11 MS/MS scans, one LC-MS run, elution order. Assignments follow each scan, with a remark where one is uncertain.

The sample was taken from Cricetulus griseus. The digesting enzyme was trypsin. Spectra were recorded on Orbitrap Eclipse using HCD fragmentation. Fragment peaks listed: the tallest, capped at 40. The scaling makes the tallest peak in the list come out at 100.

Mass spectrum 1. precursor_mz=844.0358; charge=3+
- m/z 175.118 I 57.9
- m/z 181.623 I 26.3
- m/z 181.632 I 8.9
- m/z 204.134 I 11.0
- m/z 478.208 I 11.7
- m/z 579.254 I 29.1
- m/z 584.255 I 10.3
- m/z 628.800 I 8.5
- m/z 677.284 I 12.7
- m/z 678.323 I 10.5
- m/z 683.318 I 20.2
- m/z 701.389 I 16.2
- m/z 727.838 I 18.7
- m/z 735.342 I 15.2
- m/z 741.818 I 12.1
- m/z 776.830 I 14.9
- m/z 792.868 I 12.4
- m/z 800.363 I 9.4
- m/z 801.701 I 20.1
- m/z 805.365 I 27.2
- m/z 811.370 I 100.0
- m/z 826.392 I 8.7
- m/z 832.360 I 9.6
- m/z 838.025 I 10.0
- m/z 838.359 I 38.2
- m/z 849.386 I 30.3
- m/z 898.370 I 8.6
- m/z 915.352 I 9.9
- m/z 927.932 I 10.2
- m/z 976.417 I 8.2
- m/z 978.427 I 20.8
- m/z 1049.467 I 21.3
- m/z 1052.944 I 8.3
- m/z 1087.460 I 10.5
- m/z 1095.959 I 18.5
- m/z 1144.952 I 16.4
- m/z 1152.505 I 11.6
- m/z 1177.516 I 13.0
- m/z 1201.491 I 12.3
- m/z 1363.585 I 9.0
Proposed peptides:
1. KLSSERPS(+79.97)SDGEGAAENGVTC(+57.02)NGK, probability 55%
2. KLSSERPSS(+79.97)DGEGAAENGVTC(+57.02)NGK, probability 40%
These differ only in where the modification sits.
Species: Cricetulus griseus
Fragment ions for the leading candidate: 204.134 -> y2; 478.208 -> y4; 579.254 -> y5; 584.255 -> b10^2+; 677.284 -> b12^2+; 678.323 -> y6; 701.389 -> b6; 727.838 -> b15-98^2+; 735.342 -> y7; 776.830 -> b15^2+; 811.370 -> precursor-98^3+; 832.360 -> y8-17; 838.025 -> precursor-18^3+; 838.359 -> precursor-17^3+; 849.386 -> y8; 898.370 -> b17^2+; 915.352 -> y18^2+; 976.417 -> b19^2+; 978.427 -> y9; 1049.467 -> y10; 1095.959 -> y22-98^2+; 1144.952 -> y22^2+; 1152.505 -> y23-98^2+; 1177.516 -> y12; 1201.491 -> y23^2+; 1363.585 -> y14

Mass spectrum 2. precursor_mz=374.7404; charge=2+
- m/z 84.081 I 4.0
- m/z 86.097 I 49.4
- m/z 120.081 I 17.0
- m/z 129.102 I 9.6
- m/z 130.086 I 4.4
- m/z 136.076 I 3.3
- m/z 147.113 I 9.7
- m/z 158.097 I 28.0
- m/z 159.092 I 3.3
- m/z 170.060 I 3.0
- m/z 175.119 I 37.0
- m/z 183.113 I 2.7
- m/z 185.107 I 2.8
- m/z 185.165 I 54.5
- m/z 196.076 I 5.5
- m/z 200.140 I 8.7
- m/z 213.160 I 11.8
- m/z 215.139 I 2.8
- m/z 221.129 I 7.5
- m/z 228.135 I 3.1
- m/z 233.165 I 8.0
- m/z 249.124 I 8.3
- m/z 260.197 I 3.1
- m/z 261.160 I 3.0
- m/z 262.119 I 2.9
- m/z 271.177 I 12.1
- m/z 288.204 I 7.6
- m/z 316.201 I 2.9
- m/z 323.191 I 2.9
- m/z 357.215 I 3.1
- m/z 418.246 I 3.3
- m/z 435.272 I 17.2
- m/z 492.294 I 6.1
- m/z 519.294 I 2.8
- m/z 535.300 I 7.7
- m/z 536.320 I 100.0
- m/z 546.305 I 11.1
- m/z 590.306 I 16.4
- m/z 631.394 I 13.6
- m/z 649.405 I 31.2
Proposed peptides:
1. VLGKGFK, probability 75%
Fragment ions: 84.081 -> K-17 immonium; 86.097 -> L/I immonium; 120.081 -> F immonium; 129.102 -> y1-18; 130.086 -> y1-17; 147.113 -> y1; 185.165 -> a2; 213.160 -> b2; 519.294 -> y5-17; 536.320 -> y5; 649.405 -> y6

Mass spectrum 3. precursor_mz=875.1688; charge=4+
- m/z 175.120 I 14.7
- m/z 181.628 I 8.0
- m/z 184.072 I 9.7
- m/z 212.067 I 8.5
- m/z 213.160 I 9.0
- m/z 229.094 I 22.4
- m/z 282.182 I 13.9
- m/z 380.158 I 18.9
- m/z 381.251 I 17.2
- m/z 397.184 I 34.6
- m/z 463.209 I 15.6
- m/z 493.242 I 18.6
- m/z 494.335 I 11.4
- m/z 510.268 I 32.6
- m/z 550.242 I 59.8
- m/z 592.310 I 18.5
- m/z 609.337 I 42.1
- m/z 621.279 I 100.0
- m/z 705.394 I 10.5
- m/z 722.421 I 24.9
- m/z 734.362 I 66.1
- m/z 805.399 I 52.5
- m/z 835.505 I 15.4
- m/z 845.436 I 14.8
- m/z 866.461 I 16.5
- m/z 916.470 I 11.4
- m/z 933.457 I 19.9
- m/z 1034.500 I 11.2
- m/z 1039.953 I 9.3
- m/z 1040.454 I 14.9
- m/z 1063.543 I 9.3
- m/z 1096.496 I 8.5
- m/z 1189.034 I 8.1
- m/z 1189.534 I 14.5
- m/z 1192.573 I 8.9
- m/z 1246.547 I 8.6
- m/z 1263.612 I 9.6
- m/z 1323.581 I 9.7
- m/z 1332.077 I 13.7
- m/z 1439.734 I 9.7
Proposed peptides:
1. NNPAIVIIGNN(+0.98)GQINYDHQNDGTTQALASC(+57.02)QR, probability 95%
Modified residues: deamidation on N11 and carbamidomethylation on C30; Species: Cricetulus griseus; Order taken from the database: P3-A4, G9-N10, G12-Q13, N15-D21, G22-T23, C30-Q31
Fragment ions: 175.120 -> y1; 212.067 -> b2-17; 213.160 -> internal IV; 229.094 -> b2; 282.182 -> internal PAI; 380.158 -> b4-17; 381.251 -> internal PAIV; 397.184 -> b4; 463.209 -> y3; 493.242 -> b5-17; 494.335 -> internal PAIVI; 510.268 -> b5; 550.242 -> y4; 592.310 -> b6-17; 609.337 -> b6; 621.279 -> y5; 705.394 -> b7-17; 722.421 -> b7; 734.362 -> y6; 805.399 -> y7; 835.505 -> b8; 933.457 -> y8; 1034.500 -> y9; 1039.953 -> y18^2+; 1040.454 -> y18^2+ isotope; 1096.496 -> y19^2+; 1189.034 -> y21^2+; 1189.534 -> y21^2+ isotope; 1192.573 -> y11; 1246.547 -> y22^2+; 1332.077 -> y24^2+

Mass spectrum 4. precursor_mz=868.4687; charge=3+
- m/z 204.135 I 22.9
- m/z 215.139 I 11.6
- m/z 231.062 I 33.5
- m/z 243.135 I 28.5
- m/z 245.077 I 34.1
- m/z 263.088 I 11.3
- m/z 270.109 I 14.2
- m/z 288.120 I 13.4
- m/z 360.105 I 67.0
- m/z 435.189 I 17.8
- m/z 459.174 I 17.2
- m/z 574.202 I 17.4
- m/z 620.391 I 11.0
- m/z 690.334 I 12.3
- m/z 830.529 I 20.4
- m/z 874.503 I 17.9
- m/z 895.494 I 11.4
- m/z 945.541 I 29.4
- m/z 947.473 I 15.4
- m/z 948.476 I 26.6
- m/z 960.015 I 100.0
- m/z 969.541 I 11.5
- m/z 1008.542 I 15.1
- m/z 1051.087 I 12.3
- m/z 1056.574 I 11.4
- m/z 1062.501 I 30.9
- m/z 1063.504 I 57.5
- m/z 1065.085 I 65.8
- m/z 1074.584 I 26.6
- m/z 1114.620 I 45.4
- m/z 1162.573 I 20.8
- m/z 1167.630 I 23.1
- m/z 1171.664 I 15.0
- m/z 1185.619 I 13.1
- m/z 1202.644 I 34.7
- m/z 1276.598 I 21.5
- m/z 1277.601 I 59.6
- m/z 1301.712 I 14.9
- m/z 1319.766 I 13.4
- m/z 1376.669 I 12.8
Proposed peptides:
1. AVRPPVPLPAPSHPASTNEPIVLED, probability 90%
Modified residues: none; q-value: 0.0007; Species: Cricetulus griseus; Order taken from the database: A1-V6, P7-L8, P9-H13, P14-N18, E24-D25
Fragment ions: 245.077 -> y2-18; 263.088 -> y2; 620.391 -> b6; 830.529 -> b8; 895.494 -> b18^2+; 960.015 -> b19^2+; 1008.542 -> b20^2+; 1056.574 -> b21-17^2+; 1065.085 -> b21^2+; 1114.620 -> b22^2+; 1319.766 -> b13

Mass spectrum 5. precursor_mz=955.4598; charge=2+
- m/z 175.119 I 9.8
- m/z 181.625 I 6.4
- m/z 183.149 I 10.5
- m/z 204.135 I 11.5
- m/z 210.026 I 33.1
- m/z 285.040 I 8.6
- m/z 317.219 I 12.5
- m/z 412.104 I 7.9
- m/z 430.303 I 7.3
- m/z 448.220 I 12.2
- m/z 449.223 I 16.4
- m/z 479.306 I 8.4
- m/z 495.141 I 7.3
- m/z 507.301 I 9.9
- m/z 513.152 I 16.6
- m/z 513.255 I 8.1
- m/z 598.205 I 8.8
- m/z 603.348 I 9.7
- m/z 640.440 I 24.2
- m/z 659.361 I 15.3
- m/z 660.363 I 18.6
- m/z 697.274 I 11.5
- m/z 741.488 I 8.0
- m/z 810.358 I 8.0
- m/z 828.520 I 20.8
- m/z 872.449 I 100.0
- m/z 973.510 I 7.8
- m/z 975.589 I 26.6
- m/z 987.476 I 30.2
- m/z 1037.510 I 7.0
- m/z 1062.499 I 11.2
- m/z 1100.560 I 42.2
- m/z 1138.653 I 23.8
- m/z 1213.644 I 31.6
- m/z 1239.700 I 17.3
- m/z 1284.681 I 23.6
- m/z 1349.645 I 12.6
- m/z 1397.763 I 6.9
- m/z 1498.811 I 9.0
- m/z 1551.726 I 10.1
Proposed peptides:
1. MSLDISTVQDGWLSNSR as its M+1 isotope, probability 60%
Fragment ions: 175.119 -> y1; 1062.499 -> y9; 1349.645 -> y12

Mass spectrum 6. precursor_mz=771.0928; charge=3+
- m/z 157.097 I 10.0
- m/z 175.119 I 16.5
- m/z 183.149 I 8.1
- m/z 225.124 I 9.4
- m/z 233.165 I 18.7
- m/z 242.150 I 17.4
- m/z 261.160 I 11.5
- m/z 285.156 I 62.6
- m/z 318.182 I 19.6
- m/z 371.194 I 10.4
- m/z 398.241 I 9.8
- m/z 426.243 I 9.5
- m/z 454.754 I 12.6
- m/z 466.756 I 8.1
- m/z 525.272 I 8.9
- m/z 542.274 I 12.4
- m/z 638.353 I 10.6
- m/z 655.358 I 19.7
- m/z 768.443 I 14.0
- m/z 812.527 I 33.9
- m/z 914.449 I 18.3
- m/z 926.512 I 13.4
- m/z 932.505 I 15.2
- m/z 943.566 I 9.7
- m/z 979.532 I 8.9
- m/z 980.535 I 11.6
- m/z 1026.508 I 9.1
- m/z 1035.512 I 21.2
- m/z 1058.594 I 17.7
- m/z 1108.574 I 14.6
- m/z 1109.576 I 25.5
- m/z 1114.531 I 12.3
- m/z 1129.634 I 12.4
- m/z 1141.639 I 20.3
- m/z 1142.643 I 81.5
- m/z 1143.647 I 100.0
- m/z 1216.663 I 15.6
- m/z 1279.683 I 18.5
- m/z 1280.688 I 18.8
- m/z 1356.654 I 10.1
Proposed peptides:
1. HAAYVLLTGPASADMPGLVSVIK as its M+1 isotope, probability 90%
Modified residues: none; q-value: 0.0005; Species: Cricetulus griseus; Order taken from the database: H1-V5, T8-G9, P10-A11, P16-K23
Fragment ions: 426.243 -> b8-18^2+; 454.754 -> b9-18^2+; 542.274 -> b5; 655.358 -> b6; 768.443 -> b7; 812.527 -> y8; 926.512 -> b9; 943.566 -> y9; 1058.594 -> y10; 1129.634 -> y11; 1216.663 -> y12

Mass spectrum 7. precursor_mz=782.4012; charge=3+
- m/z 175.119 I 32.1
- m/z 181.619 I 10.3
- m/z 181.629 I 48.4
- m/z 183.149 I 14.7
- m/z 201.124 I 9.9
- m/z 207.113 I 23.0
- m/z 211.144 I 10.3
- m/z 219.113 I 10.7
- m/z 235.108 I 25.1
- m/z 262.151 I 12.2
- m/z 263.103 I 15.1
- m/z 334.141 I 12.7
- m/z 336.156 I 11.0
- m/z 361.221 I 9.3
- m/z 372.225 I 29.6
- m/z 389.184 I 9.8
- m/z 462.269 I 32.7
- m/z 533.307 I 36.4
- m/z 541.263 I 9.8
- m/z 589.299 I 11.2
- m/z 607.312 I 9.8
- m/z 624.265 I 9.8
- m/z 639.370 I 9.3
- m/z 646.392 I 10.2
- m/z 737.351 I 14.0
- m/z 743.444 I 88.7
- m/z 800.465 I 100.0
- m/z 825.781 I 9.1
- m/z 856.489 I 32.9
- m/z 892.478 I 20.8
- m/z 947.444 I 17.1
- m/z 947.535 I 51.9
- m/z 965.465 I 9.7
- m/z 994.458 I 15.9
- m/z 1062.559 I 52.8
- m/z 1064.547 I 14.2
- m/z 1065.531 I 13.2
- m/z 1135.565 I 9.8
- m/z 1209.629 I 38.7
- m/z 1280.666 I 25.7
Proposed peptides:
1. AYTASLGETAVAFDFGPLATVSR as its M+1 isotope, probability 99%
Modified residues: none; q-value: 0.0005; Order taken from the database: A1-Y2, A4-L6, G7-A10
Fragment ions: 175.119 -> y1; 183.149 -> internal PL-28; 201.124 -> internal SL; 207.113 -> a2; 211.144 -> internal PL; 219.113 -> internal AF; 235.108 -> b2; 262.151 -> y2; 263.103 -> internal FD; 334.141 -> internal AFD; 336.156 -> b3; 361.221 -> y3; 372.225 -> y7^2+; 389.184 -> b4-18; 462.269 -> y4; 533.307 -> y5; 589.299 -> b6-18; 607.312 -> b6; 646.392 -> y6; 743.444 -> y7; 800.465 -> y8; 947.444 -> b10-18; 947.535 -> y9; 965.465 -> b10; 1062.559 -> y10; 1135.565 -> b12; 1209.629 -> y11; 1280.666 -> y12

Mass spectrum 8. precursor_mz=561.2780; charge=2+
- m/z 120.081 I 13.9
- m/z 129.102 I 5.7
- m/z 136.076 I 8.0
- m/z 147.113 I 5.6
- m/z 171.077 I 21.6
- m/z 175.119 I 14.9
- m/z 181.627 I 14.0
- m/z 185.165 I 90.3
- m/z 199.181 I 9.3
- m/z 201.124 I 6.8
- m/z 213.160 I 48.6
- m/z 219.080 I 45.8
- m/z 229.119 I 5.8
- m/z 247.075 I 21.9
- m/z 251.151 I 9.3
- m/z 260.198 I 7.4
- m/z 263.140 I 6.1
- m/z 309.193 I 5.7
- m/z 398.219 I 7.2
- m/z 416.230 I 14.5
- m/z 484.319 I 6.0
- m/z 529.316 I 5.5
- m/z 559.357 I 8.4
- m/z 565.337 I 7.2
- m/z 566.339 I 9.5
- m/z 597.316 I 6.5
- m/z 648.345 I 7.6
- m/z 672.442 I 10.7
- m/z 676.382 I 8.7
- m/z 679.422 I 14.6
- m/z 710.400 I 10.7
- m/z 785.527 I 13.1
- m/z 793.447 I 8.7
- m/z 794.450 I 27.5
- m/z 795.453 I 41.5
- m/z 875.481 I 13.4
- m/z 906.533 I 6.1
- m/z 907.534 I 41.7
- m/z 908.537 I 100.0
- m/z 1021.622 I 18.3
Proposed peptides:
1. DMAQFIHIF, probability 85%
Modified residues: none; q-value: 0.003; Order taken from the database: D1-M2, A3-Q4, H7-F9
Fragment ions: 120.081 -> F immonium; 219.080 -> a2; 247.075 -> b2; 398.219 -> y3-18; 416.230 -> y3; 529.316 -> y4; 676.382 -> y5; 875.481 -> y7

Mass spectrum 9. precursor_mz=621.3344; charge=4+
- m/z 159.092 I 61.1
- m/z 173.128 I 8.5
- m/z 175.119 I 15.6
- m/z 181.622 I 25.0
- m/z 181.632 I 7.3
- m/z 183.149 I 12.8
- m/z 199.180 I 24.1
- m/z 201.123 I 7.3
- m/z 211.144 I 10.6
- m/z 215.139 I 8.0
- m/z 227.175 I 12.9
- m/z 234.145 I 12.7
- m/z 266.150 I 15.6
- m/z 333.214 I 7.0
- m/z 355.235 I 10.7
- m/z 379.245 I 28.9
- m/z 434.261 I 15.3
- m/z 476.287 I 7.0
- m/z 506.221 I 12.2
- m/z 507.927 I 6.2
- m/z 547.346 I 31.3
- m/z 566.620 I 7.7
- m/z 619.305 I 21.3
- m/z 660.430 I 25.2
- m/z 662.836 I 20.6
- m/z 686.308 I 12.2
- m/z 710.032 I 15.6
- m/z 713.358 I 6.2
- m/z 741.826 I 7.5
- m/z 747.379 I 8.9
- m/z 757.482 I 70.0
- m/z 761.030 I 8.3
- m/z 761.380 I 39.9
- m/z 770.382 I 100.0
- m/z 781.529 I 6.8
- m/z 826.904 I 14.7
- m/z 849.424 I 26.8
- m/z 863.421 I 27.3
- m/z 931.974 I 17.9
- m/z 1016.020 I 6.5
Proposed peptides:
1. LLQPPAPIMPLDTNWPLLTVSK, carrying a calcium ion in place of two protons (+37.947 Da) at an undetermined site, probability 90%
Species: Cricetulus griseus
Fragment ions: 159.092 -> W immonium; 173.128 -> internal TV-28; 183.149 -> internal PI-28; 199.180 -> a2; 201.123 -> internal TV; 211.144 -> internal PI; 215.139 -> internal LT; 227.175 -> b2; 234.145 -> y2; 266.150 -> internal PPA; 333.214 -> y3; 355.235 -> b3; 379.245 -> y7^2+; 434.261 -> y4; 476.287 -> internal PPAPI; 547.346 -> y5; 660.430 -> y6; 757.482 -> y7; 761.380 -> y13^2+; 826.904 -> y14^2+; 931.974 -> y16^2+; 1016.020 -> y18^2+

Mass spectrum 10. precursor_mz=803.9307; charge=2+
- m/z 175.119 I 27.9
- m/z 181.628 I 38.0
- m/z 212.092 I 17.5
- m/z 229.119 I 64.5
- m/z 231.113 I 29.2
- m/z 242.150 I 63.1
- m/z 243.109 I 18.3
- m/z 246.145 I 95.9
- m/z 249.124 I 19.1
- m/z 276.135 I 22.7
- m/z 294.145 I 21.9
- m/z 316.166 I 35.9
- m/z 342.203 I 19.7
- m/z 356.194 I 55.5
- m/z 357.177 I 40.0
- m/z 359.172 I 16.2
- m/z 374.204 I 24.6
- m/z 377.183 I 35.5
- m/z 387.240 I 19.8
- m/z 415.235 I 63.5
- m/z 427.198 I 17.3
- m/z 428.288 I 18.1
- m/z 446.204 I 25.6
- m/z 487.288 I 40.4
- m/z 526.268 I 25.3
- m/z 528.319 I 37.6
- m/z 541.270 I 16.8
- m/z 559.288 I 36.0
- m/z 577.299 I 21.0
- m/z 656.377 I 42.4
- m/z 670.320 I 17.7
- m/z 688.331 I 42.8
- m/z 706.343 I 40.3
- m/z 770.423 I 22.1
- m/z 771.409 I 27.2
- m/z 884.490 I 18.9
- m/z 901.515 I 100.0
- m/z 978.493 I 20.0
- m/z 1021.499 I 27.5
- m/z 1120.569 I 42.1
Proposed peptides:
1. GAFTSLEPFAVLQNL, probability 99%
Modified residues: none; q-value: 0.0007; Order taken from the database: G1-F3, S5-L6, P8-A10, N14-L15
Fragment ions: 229.119 -> y2-17; 231.113 -> internal FT-18; 242.150 -> internal LQ; 243.109 -> internal QN; 246.145 -> y2; 249.124 -> internal FT; 276.135 -> b3; 316.166 -> internal PFA; 356.194 -> y3-18; 357.177 -> y3-17; 359.172 -> b4-18; 374.204 -> y3; 377.183 -> b4; 415.235 -> internal PFAV; 446.204 -> b5-18; 487.288 -> y4; 528.319 -> internal PFAVL; 559.288 -> b6-18; 577.299 -> b6; 656.377 -> internal PFAVLQ; 688.331 -> b7-18; 706.343 -> b7; 884.490 -> y8-17; 901.515 -> y8; 1021.499 -> b10; 1120.569 -> b11

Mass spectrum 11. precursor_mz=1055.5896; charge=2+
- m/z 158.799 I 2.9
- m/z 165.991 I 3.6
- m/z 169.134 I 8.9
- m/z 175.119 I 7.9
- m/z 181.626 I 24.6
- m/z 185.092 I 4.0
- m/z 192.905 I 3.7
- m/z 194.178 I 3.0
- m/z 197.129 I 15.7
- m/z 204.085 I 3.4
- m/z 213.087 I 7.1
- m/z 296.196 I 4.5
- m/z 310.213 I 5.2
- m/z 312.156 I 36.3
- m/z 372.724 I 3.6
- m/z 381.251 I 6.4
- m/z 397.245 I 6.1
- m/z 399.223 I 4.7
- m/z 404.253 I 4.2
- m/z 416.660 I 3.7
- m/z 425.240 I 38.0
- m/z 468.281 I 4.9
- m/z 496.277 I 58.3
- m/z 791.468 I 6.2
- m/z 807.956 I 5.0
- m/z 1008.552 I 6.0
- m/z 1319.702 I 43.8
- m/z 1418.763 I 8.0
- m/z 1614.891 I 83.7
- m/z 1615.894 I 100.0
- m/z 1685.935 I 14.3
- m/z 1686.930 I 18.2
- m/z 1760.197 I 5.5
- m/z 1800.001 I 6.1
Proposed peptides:
1. DPVLAPVVPVDLLEYCLVR, probability 90%
Modified residues: none; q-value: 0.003; Order taken from the database: D1-P2, P6-V7, P9-D11, L12-V18
Fragment ions: 169.134 -> internal PV-28; 175.119 -> y1; 185.092 -> a2; 197.129 -> internal PV; 213.087 -> b2; 296.196 -> internal PVV; 310.213 -> internal PVL; 312.156 -> b3; 381.251 -> internal PVLA; 397.245 -> a4; 425.240 -> b4; 468.281 -> a5; 496.277 -> b5; 791.468 -> b8; 807.956 -> y14^2+; 1008.552 -> y8; 1319.702 -> y11; 1418.763 -> y12; 1614.891 -> y14; 1615.894 -> y14 isotope; 1685.935 -> y15; 1686.930 -> y15 isotope